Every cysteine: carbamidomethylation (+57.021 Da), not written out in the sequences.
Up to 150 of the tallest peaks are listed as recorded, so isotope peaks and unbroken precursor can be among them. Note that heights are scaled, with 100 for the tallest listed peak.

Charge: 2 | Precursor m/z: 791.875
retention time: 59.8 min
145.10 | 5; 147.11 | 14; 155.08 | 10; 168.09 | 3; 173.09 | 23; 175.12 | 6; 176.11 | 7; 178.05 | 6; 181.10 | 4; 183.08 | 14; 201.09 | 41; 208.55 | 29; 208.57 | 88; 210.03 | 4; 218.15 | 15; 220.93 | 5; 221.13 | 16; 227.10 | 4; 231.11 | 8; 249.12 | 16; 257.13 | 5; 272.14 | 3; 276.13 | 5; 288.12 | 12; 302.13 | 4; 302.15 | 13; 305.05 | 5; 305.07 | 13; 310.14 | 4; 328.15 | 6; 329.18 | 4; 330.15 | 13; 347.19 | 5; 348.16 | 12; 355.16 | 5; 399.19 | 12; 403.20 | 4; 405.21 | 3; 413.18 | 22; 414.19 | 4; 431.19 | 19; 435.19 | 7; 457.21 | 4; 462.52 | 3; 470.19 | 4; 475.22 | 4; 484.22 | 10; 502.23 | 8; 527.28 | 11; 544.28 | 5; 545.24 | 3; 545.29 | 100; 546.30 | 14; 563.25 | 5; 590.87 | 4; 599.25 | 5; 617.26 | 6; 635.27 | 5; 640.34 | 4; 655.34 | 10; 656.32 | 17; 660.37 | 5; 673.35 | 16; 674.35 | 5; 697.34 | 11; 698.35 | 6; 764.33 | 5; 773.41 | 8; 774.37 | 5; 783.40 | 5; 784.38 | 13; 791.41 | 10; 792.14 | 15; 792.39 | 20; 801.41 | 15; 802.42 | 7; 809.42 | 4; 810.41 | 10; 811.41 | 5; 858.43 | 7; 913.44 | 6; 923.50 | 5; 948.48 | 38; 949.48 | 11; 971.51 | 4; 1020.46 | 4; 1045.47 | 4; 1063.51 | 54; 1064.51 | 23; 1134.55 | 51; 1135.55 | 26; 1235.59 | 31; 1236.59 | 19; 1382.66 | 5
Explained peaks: y1 +K (147.11), y2 +A (218.15), y3 +E (347.19), y5 +PT (545.29), y6 +Q (673.35), y7 +Q (801.41), y8 +F (948.48), y9 +D (1063.51), y10 +A (1134.55), y11 +T (1235.59), y12 +F (1382.66), b2 +EA (201.09), b3 +F (348.16), b6 +TAD (635.27), y3-H2O (329.18), y5-H2O (527.28), y6-H2O (655.34), y6-NH3 (656.32), y7-H2O (783.40), y7-NH3 (784.38), b2-H2O (183.08), b3-H2O (330.15), b4-H2O (431.19), b5-H2O (502.23), b6-H2O (617.26), b7-H2O (764.33), a2 (173.09), int FT-CO (221.13), int FT-H2O (231.11), int FT (249.12), int QQ (257.13), int FQ (276.13), int TAD (288.12), int TEA (302.13), int PTE-H2O (310.14), int PTE (328.15), int PTEA (399.19), int FTAD (435.19), y5 13C (546.30), y6 13C (674.35), y7 13C (802.42), y8 13C (949.48), y9 13C (1064.51), y10 13C (1135.55), y11 13C (1236.59)
Leading candidate: EAFTADFQQPTEAK (99%)
Monoisotopic mass: 1581.7311 Da | Cleavages seen: 11 of 13 | Precursor neutral mass: 1581.735 Da | Order not shown by the fragments: E1-A2, P10-T11

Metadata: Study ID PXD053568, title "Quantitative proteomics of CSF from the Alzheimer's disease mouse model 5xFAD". The sample originates from Mus musculus. Recorded for this sample: material: cerebrospinal fluid. Protease used: trypsin. How were the spectra acquired? On Q Exactive HF, using HCD.